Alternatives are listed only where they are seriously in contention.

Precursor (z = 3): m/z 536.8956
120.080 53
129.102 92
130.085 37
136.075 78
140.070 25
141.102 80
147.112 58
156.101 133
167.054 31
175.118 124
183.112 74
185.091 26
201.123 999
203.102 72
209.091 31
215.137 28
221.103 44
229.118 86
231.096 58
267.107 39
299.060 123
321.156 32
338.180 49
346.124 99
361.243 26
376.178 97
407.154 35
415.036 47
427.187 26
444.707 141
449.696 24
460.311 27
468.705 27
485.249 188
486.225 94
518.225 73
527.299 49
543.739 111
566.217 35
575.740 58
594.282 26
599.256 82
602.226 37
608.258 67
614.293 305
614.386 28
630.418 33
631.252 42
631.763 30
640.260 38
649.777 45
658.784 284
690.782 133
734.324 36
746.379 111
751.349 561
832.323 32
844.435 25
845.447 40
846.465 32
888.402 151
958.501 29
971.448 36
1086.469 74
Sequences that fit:
* DITEDM[Oxidation]HHEFYR [confident, 99%]
PTMs: oxidation on M6
Chemical formula: C69H97N19O24S
Calculated mass: 1607.6675 Da
Bonds covered: 10 of 11
Taxon: Mytilus edulis
Order not shown by the fragments: D1-I2
Ions assigned: 120.08 -> Imm-F | 136.08 -> Imm-Y | 175.12 -> y1 | 201.12 -> a2 | 203.10 -> int TE-CO | 215.14 -> int IT | 229.12 -> b2 | 231.10 -> int TE | 267.11 -> int HE | 321.16 -> y2-NH3 | 338.18 -> y2 | 346.12 -> int TED | 376.18 -> y5++ | 444.71 -> y6++ | 485.25 -> y3 | 486.23 -> y7-CH4SO++ | 518.23 -> y7++ | 543.74 -> y8-CH4SO++ | 575.74 -> y8++ | 608.26 -> y9-CH4SO++ | 614.29 -> y4 | 631.25 -> y9-H2O++ | 640.26 -> y9++ | 658.78 -> y10-CH4SO++ | 690.78 -> y10++ | 734.32 -> y5-NH3 | 751.35 -> y5 | 888.40 -> y6 | 971.45 -> y7-CH4SO | 1086.47 -> y8-CH4SO

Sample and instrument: Organism(s): Mytilus edulis. Conditions of this sample: material: digestive gland mitochondria; extract: phosphoprotein enrichment; treatment: hypoxia-reoxygenation (10 min anoxia, 15 min reoxygenation). Protease used: trypsin. Spectra were acquired on Q Exactive.